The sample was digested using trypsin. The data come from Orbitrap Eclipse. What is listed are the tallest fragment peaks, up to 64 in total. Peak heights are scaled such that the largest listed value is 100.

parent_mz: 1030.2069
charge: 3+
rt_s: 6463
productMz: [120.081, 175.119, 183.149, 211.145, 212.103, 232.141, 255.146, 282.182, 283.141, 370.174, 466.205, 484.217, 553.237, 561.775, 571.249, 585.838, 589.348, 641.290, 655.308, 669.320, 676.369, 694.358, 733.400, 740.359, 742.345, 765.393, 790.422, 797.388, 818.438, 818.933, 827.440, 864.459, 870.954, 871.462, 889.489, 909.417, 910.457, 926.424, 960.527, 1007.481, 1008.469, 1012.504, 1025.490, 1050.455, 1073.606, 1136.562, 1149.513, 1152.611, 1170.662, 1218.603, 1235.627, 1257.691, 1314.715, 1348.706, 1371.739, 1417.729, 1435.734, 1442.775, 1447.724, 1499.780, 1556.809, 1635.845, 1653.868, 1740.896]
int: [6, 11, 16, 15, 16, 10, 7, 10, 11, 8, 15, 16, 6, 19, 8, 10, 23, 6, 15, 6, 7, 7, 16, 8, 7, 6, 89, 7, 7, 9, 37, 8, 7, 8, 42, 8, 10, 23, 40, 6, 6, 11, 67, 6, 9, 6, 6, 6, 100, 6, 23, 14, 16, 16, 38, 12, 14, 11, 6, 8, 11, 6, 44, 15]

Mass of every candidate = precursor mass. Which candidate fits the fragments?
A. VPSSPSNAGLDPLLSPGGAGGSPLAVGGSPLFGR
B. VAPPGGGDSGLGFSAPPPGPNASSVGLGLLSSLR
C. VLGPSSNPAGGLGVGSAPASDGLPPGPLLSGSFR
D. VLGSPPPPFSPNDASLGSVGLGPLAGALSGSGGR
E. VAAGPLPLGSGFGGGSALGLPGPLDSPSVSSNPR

It is A, VPSSPSNAGLDPLLSPGGAGGSPLAVGGSPLFGR. Totals of matched b and y ions: 29 for A, 1 for B, 2 for C, 2 for D and 2 for E.

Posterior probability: 99%
Fragment annotation:
| m/z | ion |
|---|---|
| 120.081 | immonium F |
| 175.119 | y1 |
| 183.149 | int PL-CO |
| 211.145 | int PL |
| 212.103 | int PGG |
| 232.141 | y2 |
| 282.182 | int PLA |
| 283.141 | int PGGA |
| 370.174 | int PSNA |
| 585.838 | y12++ |
| 589.348 | y5 |
| 669.320 | b7 |
| 676.369 | y6 |
| 733.400 | y7 |
| 740.359 | b8 |
| 790.422 | y8 |
| 797.388 | b9 |
| 818.438 | y19-H2O++ |
| 818.933 | y19-NH3++ |
| 827.440 | y19++ |
| 870.954 | y20++ |
| 871.462 | y20++ M+1 |
| 889.489 | y9 |
| 910.457 | b10 |
| 960.527 | y10 |
| 1007.481 | b11-H2O |
| 1008.469 | b11-NH3 |
| 1025.490 | b11 |
| 1073.606 | y11 |
| 1170.662 | y12 |
| 1218.603 | b13-NH3 |
| 1235.627 | b13 |
| 1257.691 | y13 |
| 1314.715 | y14 |
| 1348.706 | b14 |
| 1371.739 | y15 |
| 1417.729 | b15-H2O |
| 1435.734 | b15 |
| 1442.775 | y16 |
| 1499.780 | y17 |
| 1556.809 | y18 |
| 1635.845 | y19-H2O |
| 1653.868 | y19 |
| 1740.896 | y20 |